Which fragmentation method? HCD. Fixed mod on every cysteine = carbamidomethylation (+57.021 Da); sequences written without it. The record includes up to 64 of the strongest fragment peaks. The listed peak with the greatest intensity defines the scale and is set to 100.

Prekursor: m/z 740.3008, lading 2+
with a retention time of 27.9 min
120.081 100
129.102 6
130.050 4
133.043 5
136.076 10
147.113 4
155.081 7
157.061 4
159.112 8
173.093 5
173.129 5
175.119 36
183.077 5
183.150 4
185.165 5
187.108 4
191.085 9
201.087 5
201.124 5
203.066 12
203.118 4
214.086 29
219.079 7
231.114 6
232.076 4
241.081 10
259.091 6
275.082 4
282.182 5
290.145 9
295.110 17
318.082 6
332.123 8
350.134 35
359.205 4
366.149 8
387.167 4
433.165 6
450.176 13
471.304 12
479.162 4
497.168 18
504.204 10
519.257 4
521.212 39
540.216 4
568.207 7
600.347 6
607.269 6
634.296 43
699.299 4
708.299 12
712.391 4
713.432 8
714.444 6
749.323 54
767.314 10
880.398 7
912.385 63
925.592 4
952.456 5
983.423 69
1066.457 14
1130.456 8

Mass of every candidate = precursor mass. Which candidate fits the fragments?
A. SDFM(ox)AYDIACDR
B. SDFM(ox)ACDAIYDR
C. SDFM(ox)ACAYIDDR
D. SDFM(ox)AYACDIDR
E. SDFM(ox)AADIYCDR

The peptide is SDFM(ox)AYDIACDR (A). Counting the matched b and y ions gives 13 for A, 9 for B, 9 for C, 10 for D and 10 for E.

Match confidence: 99%
Assignments: {"120.081": "immonium F", "983.423": "y8", "912.385": "y7", "749.323": "y6", "634.296": "y5", "521.212": "y4", "175.119": "y1", "350.134": "b3", "497.168": "b4", "295.110": "internal-FM(ox)", "1066.457": "y9-CH4SO", "450.176": "y3", "203.066": "b2", "708.299": "parent-CH4SO++", "504.204": "b5-CH4SO", "136.076": "immonium Y", "290.145": "y2", "191.085": "internal-M(ox)A-CO", "1130.456": "y9", "366.149": "internal-FM(ox)A", "332.123": "b3-H2O", "219.079": "internal-M(ox)A", "568.207": "b5", "133.043": "immonium C(cam)", "232.076": "internal-AC", "479.162": "b4-H2O"}